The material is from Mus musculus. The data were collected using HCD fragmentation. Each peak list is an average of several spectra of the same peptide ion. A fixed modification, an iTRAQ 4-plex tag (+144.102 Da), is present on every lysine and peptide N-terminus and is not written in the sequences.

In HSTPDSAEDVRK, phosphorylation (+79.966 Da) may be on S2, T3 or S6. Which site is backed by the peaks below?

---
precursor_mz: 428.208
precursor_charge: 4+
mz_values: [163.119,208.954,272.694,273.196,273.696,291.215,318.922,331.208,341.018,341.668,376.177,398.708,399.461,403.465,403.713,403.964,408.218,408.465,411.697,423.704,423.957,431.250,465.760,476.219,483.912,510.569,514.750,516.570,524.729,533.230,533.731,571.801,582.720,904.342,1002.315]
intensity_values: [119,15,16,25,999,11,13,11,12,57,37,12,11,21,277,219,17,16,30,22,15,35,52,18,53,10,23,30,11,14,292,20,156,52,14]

Localized to S6: HSTPDS[Phospho]AEDVRK. Looking at b5^2+ at 341.668 and y7^2+ at 514.750, the match is with S6, not with T3. Compatible with b5^2+ at 341.668 and y7^2+ at 514.750: S6. Not compatible: S2.

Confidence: 99%
Fragment annotation: 291.22 is y1 | 273.70 is y3^2+ | 331.21 is y4^2+ | 431.25 is y6^2+ | 514.75 is y7^2+ | 341.67 is b5^2+ | 582.72 is b9^2+ | 465.76 is y7-H3PO4^2+ | 571.80 is y9-H3PO4^2+ | 376.18 is b6-H3PO4^2+ | 411.70 is b7-H3PO4^2+ | 476.22 is b8-H3PO4^2+ | 533.73 is b9-H3PO4^2+ | 403.71 is precursor-H3PO4^4+ | 423.70 is precursor-H2O^4+ | 403.96 is precursor-H3PO4^4+ isotope | 423.96 is precursor-H2O^4+ isotope